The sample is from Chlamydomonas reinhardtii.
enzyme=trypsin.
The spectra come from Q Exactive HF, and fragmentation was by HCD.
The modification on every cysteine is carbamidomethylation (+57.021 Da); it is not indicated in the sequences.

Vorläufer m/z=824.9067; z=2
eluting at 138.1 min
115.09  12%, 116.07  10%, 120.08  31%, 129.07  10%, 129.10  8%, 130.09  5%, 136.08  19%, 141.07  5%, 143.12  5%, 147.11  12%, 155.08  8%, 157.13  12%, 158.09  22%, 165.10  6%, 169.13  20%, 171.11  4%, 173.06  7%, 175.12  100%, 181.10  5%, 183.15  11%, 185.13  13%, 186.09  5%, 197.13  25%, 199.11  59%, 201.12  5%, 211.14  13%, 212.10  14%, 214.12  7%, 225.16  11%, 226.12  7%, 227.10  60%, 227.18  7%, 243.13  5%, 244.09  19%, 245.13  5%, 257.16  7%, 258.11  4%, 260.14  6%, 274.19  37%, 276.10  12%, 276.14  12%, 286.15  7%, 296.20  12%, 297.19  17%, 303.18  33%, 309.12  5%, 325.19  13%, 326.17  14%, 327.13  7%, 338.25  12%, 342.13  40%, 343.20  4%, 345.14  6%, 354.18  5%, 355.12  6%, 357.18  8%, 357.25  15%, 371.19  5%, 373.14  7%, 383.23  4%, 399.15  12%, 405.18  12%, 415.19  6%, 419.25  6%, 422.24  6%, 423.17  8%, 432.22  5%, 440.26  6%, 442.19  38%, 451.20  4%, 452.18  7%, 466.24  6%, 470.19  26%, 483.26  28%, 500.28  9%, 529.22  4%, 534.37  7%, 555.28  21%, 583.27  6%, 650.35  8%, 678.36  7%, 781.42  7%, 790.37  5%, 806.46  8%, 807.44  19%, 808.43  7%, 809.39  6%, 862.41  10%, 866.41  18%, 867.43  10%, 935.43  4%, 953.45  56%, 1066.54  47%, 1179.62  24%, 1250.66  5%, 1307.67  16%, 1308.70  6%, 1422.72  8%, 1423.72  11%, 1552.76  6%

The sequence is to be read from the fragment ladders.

The uncharged mass of the precursor at m/z 824.9067 (2+) is 1647.799 Da.

y series (read from the C-terminus; start 19.018, water plus a proton):
y1 175.12: +156.10 = R
y 303.18: +128.06 = possibly Q, or A + G (order not shown)
y 432.22: +129.04 = E
y 678.36: +246.14 = possibly F + V (order not shown)
y 809.39: +131.03 = M
y 866.41: +57.02 = G
y 953.45: +87.04 = S
y 1066.54: +113.09 = L/I
y 1179.62: +113.08 = L/I
y 1250.66: +71.04 = A
y 1307.67: +57.01 = G
Whole peptide (MH+) minus the last y ion: 341.14 = a gap that this step does not resolve

Start at 1.007 (a proton) and follow the b series from the N-terminus:
b2 227.10: +226.09 = possibly E + P (order not shown)
b3 342.13: +115.03 = D
b4 399.15: +57.02 = G
b5 470.19: +71.04 = A
b6 583.27: +113.08 = L/I

What the steps support is (226.09 Da)DGALLSGM(246.14 Da)E(128.06 Da)R; they leave the rest open. Each L may be isoleucine.

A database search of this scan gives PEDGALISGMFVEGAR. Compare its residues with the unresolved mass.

PE accounts for the 226.09 gap (calc. 226.095).
FV accounts for the 246.14 gap (calc. 246.137).
GA accounts for the 128.06 gap (calc. 128.059).
Whole peptide: calculated 1647.793 Da, measured 1647.799.

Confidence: almost certain
Fragment ions: 175.12 = y1 +R, 303.18 = y3 +GA, 432.22 = y4 +E, 678.36 = y6 +FV, 809.39 = y7 +M, 866.41 = y8 +G, 953.45 = y9 +S, 1066.54 = y10 +I, 1179.62 = y11 +L, 1250.66 = y12 +A, 1307.67 = y13 +G, 1422.72 = y14 +D, 227.10 = b2 +PE, 342.13 = b3 +D, 399.15 = b4 +G, 470.19 = b5 +A, 583.27 = b6 +L, 158.09 = y1-NH3, 286.15 = y3-NH3, 415.19 = y4-NH3, 935.43 = y9-H2O, 452.18 = b5-H2O, 199.11 = a2, 442.19 = a5, 555.28 = a6, 129.07 = int(GA), 157.13 = int(AL-CO), 173.06 = int(DG), 185.13 = int(AL), 201.12 = int(IS), 227.18 = int(LI), 244.09 = int(DGA), 258.11 = int(EGA), 276.10 = int(SGM), 357.18 = int(DGAL), 373.14 = int(EDGA), 423.17 = int(SGMF), 120.08 = imm. F, 1423.72 = y14 M+1